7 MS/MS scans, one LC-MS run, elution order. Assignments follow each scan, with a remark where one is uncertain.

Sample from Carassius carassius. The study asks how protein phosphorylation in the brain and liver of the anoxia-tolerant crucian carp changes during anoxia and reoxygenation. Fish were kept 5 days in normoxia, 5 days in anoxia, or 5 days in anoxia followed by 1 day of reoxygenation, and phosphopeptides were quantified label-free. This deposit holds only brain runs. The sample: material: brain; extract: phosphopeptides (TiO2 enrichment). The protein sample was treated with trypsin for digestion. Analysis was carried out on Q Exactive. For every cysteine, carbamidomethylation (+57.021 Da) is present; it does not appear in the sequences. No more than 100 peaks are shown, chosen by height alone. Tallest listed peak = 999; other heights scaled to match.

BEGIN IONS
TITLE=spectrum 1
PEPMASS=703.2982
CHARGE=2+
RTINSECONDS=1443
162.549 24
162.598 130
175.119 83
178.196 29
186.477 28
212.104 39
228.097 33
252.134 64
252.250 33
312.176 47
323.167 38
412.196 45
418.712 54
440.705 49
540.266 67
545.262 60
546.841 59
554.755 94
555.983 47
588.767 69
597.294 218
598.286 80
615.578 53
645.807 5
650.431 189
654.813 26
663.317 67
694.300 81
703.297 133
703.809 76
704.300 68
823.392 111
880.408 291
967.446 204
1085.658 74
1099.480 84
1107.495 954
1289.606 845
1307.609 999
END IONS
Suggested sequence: LSS(ph)ASGPEGPMHR (65%) or LS(ph)SASGPEGPMHR (30%)
Ion assignments for the first candidate: 175.12: y_1, 312.18: y_2, 540.27: y_4, 597.29: y_5, 823.39: y_7, 412.20: y_7++, 880.41: y_8, 440.71: y_8++, 967.45: y_9, 1107.50: y_11-H3PO4, 694.30: precursor-H2O++, 703.30: precursor++

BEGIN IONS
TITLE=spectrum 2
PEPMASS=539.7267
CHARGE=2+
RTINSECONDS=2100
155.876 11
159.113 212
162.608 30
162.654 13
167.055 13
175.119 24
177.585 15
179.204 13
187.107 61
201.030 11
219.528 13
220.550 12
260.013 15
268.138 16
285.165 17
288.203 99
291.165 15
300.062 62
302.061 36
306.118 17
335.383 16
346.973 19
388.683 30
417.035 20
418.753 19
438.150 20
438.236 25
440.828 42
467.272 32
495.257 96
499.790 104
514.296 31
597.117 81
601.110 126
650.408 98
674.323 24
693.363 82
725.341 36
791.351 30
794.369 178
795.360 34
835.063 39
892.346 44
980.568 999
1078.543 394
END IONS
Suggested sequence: SVS(ph)TEGFGSK (95%)
Mass error: +0.8 ppm | Intensity explained: 20% | Bonds covered: 5 of 9 | From protein: Calmodulin-regulated spectrin-associated protein 2-like isoform X1 (LOC113064987, A0A6P6M7E6)
Ion assignments: 291.17: y_3, 438.24: y_4, 495.26: y_5, 725.34: y_7, 892.35: y_8, 187.11: b_2, 794.37: y_8-H3PO4, 159.11: a_2

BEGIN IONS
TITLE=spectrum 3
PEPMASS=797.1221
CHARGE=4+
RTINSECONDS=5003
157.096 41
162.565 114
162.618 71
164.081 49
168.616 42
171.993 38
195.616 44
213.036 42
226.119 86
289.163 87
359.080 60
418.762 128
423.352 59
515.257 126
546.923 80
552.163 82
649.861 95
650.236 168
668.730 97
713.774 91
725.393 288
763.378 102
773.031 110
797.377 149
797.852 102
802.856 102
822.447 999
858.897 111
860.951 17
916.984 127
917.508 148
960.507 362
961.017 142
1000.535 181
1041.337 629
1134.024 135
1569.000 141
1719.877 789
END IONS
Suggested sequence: KGS(ph)DEEEADPQSLSTVRPEEVPPIPENR (90%)
Mass error: +1.0 ppm | Intensity explained: 58% | Bonds covered: 8 of 27 | From protein: peptidylprolyl isomerase (LOC113050971, A0A6P6KD63)
Ion assignments: 289.16: y_2, 515.26: y_4, 725.39: y_6, 822.45: y_7, 1719.88: y_15, 916.98: y_16++, 960.51: y_17++, 1041.34: b_9, 668.73: b_12-NH3++, 226.12: int. PQ

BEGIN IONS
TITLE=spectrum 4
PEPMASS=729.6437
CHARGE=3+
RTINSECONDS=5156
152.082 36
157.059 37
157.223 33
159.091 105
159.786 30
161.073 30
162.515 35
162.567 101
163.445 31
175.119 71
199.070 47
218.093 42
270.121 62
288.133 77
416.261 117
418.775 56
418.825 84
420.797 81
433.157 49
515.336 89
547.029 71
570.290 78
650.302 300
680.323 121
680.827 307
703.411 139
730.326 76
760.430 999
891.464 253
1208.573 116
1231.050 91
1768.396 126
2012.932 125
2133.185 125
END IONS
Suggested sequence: EWSEQGS(ph)PGGSNMGSTVQLR (70%) or EWSEQGSPGGS(ph)NMGSTVQLR (10%) or EWS(ph)EQGSPGGSNMGSTVQLR (10%)
Ion assignments for the first candidate: 175.12: y_1, 416.26: y_3, 515.34: y_4, 703.41: y_6, 760.43: y_7, 891.46: y_8, 288.13: a_2, 159.09: immonium W

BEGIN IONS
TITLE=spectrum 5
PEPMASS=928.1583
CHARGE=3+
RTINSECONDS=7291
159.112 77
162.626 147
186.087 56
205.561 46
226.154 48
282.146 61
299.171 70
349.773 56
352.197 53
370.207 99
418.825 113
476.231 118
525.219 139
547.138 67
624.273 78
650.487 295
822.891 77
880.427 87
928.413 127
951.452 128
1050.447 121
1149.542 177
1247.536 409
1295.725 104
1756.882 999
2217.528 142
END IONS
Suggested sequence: QGIAPLPKPPPGVGLLPTPGPGS(ph)PTDGGK (50%) or QGIAPLPKPPPGVGLLPTPGPGSPT(ph)DGGK (10%) or another sequence or form (40%)
Ion assignments for the first candidate: 525.22: y_11++, 1247.54: y_13, 624.27: y_13++, 186.09: b_2, 299.17: b_3, 370.21: b_4, 951.45: y_11-H3PO4, 476.23: y_11-H3PO4++, 1149.54: y_13-H3PO4, 282.15: b_3-NH3, 352.20: b_4-H2O

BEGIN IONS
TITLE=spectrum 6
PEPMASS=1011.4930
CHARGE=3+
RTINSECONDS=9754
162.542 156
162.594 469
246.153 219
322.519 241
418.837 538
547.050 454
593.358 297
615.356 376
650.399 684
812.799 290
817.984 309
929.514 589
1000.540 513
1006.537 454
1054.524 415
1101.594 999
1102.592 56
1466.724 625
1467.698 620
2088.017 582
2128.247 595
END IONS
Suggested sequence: RASETSIAS(ph)QVSGLVDSYTASNIANIAAR (25%) or RASETS(ph)IASQVSGLVDSYTASNIANIAAR (25%) or RAS(ph)ETSIASQVSGLVDSYTASNIANIAAR (20%) or RASET(ph)SIASQVSGLVDSYTASNIANIAAR (10%) or another sequence or form (20%)
Ion assignments for the first candidate: 246.15: y_2, 615.36: y_6, 929.51: y_9, 1000.54: y_10, 1101.59: y_11, 1466.72: y_14, 1467.70: b_14, 1102.59: y_11 M+1

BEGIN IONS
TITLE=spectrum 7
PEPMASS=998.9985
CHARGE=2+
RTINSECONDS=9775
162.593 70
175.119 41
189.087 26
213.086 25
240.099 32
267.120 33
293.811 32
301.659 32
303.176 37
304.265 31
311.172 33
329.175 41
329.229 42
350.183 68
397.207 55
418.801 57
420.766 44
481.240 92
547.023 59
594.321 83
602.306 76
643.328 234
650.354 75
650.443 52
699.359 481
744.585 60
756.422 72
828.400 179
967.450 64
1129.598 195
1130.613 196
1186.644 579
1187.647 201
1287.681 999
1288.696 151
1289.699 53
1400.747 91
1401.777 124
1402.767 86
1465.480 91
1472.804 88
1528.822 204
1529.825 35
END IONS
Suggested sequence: TSS(ph)LGAITGPYLIGQWPR (75%) or TS(ph)SLGAITGPYLIGQWPR (10%) or T(ph)SSLGAITGPYLIGQWPR (10%)
From protein: Glucocorticoid-induced transcript 1 protein-like (LOC113119488, A0A6P6RI08)
Ion assignments for the first candidate: 175.12: y_1, 643.33: y_5, 756.42: y_6, 1129.60: y_9, 1186.64: y_10, 1287.68: y_11, 1400.75: y_12, 1528.82: y_14, 189.09: b_2, 1187.65: y_10 M+1, 1288.70: y_11 M+1, 1289.70: y_11 M+2, 1529.83: y_14 M+1